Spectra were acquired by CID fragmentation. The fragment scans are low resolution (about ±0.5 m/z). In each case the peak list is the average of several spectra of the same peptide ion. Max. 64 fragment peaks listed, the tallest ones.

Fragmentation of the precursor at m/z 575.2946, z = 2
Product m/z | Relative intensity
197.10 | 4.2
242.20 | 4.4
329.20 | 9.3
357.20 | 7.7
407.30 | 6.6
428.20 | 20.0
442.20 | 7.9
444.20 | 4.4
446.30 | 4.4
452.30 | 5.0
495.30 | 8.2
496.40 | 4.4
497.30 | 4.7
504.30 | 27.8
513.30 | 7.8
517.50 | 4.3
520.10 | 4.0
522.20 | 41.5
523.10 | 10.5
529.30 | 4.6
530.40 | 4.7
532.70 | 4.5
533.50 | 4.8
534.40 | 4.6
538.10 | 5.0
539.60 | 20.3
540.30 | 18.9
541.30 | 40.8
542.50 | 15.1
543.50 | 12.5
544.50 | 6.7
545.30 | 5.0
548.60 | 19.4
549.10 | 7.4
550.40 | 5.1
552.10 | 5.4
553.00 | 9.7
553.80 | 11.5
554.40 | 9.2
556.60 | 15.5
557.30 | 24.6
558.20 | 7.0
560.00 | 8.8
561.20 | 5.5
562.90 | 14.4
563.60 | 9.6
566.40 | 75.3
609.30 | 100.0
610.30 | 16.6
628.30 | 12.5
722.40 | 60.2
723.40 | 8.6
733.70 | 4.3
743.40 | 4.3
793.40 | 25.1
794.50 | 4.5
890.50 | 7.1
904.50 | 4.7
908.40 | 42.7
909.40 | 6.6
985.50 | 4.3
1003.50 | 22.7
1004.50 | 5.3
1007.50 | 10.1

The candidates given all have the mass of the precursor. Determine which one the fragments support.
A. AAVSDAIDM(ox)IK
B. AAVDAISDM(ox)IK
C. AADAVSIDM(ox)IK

Pick B, AAVDAISDM(ox)IK.

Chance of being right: 99%
Annotation: y3 (407.30), y4 (522.20), y5 (609.30), y6 (722.40), y7 (793.40), y8 (908.40), y9 (1007.50), b4 (357.20), b5 (428.20), b6 (541.30), b7 (628.30), b8 (743.40), b10 (1003.50), y9-H2O 2+ (495.30), b10-H2O (985.50), a4 (329.20), a6 (513.30), y9 2+ or y4-H2O (504.30), parent-H2O 2+ (566.40), y4 iso1 (523.10), y6 iso1 (723.40), y7 iso1 (794.50), y8 iso1 (909.40), b10 iso1 (1004.50)